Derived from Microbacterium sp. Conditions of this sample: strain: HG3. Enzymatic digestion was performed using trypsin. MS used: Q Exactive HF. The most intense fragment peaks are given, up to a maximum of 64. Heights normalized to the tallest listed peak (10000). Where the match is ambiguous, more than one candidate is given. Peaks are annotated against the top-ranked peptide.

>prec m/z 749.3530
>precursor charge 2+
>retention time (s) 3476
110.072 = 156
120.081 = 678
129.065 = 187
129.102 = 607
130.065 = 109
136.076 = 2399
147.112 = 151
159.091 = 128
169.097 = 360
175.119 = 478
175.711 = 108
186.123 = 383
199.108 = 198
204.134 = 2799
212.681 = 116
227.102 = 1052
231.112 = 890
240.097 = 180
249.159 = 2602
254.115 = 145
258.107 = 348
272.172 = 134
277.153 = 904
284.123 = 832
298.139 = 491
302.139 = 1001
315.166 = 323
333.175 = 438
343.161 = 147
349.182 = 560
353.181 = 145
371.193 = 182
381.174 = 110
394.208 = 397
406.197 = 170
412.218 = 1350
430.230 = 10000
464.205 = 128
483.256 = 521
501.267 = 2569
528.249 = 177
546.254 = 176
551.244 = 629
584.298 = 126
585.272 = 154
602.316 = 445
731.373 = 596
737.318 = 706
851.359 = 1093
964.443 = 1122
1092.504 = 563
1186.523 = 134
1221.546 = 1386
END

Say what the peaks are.
175.119 [y1]; 349.182 [y3]; 464.205 [y4]; 551.244 [y5]; 737.318 [y6]; 851.359 [y7]; 964.443 [y8]; 1092.504 [y9]; 1221.546 [y10]; 277.153 [b2]; 406.197 [b3]; 249.159 [a2]; 353.181 [int(IEQ-H2O)]; 371.193 [int(IEQ)]; 136.076 [imm Y]; 159.091 [imm W]

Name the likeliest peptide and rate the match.
YIEQLNWSDSSR [0.99]

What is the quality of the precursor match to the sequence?
m/z calculated: 749.3521. Resulting error: +1.3 ppm.